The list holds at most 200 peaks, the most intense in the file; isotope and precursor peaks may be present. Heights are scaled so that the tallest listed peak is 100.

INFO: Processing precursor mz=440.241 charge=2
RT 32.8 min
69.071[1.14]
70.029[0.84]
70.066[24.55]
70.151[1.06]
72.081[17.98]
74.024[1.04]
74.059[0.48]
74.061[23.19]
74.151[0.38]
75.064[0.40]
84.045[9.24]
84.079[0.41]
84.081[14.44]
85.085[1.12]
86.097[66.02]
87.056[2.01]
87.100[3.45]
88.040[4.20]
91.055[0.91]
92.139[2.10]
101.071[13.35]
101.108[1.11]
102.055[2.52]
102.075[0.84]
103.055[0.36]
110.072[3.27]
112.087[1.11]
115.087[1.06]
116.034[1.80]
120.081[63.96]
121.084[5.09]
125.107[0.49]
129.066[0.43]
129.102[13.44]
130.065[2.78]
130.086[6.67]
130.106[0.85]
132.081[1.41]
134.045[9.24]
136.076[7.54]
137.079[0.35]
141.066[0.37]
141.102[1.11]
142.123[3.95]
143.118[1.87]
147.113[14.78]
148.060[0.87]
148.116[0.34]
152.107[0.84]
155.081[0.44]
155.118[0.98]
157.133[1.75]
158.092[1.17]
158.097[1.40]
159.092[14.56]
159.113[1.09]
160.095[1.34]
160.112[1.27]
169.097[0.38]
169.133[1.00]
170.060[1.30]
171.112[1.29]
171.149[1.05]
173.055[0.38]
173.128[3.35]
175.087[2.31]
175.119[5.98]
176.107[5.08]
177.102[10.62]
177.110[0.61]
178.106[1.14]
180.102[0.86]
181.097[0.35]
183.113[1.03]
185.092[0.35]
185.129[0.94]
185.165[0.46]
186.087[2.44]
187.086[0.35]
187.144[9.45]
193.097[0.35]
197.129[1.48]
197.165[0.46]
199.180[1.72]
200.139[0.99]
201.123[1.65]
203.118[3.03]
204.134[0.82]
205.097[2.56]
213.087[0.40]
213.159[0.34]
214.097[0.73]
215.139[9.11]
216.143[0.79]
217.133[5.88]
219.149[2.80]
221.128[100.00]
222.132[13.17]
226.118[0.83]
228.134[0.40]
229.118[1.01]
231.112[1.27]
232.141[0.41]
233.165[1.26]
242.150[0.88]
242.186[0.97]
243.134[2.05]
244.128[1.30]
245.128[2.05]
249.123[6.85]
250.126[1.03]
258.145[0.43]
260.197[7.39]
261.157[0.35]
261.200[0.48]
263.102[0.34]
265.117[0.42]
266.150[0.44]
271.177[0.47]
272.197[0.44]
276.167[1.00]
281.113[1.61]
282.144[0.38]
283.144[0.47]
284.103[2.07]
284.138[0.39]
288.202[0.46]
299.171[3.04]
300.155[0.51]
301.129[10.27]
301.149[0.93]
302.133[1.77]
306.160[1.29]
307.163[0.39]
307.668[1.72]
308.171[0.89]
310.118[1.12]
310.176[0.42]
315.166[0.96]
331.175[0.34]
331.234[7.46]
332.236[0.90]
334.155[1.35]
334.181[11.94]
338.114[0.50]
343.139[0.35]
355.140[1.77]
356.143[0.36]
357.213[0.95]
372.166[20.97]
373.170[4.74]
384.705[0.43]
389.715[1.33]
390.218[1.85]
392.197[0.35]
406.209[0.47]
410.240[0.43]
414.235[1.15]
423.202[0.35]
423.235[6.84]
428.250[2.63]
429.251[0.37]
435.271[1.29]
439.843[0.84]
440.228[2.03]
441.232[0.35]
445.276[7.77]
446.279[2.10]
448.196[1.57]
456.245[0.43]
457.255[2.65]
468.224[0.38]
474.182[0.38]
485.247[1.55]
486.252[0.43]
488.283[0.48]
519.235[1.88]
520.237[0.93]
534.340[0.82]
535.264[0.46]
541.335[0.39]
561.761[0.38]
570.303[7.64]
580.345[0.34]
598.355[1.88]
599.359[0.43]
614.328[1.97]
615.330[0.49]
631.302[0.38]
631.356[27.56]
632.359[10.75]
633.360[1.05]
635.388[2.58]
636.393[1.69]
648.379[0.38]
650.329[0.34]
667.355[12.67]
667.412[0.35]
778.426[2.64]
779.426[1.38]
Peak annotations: 74.061 a1, 75.064 a1 isotope, 84.081 immonium K-NH3, 85.085 immonium K-NH3 isotope, 86.097 immonium L/I, 87.056 immonium N, 87.100 immonium L/I isotope, 101.108 immonium K, 120.081 immonium F, 121.084 immonium F isotope, 129.102 y1-H2O, 130.086 y1-NH3, 130.106 y1-H2O isotope, 147.113 y1, 148.116 y1 isotope, 157.133 int(AI-CO), 158.092 int(NA-CO), 159.092 immonium W, 160.095 immonium W isotope, 185.129 int(AI), 186.087 int(NA), 221.128 a2, 222.132 a2 isotope, 231.112 b2-H2O, 242.186 y2-H2O, 249.123 b2, 250.126 b2 isotope, 260.197 y2, 261.200 y2 isotope, 299.171 int(NAI), 301.129 int(WN), 302.133 int(WN) isotope, 306.160 int(FW-CO), 307.163 int(FW-CO) isotope, 307.668 y5-NH3++, 308.171 y5-NH3++ isotope, 331.234 y3, 332.236 y3 isotope, 334.155 int(FW), 372.166 int(WNA), 373.170 int(WNA) isotope, 389.715 y6++, 428.250 y4-NH3, 429.251 y4-NH3 isotope, 445.276 y4, 446.279 y4 isotope, 448.196 int(FWN), 485.247 int(WNAI), 486.252 int(WNAI) isotope, 519.235 int(FWNA), 520.237 int(FWNA) isotope, 614.328 y5-NH3, 615.330 y5-NH3 isotope, 631.356 y5, 632.359 y5 isotope, 633.360 y5 2nd isotope, 778.426 y6, 779.426 y6 isotope
Candidates:
1. TFWNAIK | firm
Modifications: none; Calculated monoisotopic mass: 878.4650 Da; Backbone bonds with an ion: 6 of 6; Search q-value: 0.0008; Source protein: 3-oxoacyl-[acyl-carrier-protein] synthase 2 (fabF, L7VRH8); Protein positions: 22-28; Taxon: Thermoclostridium stercorarium; Order taken from the database: none

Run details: Conditions of this sample: organism: SEM1b microbial consortium (Ruminiclostridium thermocellum, Coprothermobacter proteolyticus, Methanothermobacter thermautotrophicus and others); material: cells from culture; medium: spruce cellulose medium; time: 23 h. The proteins had been digested by trypsin. MS2 spectra: HCD, acquired on Q Exactive.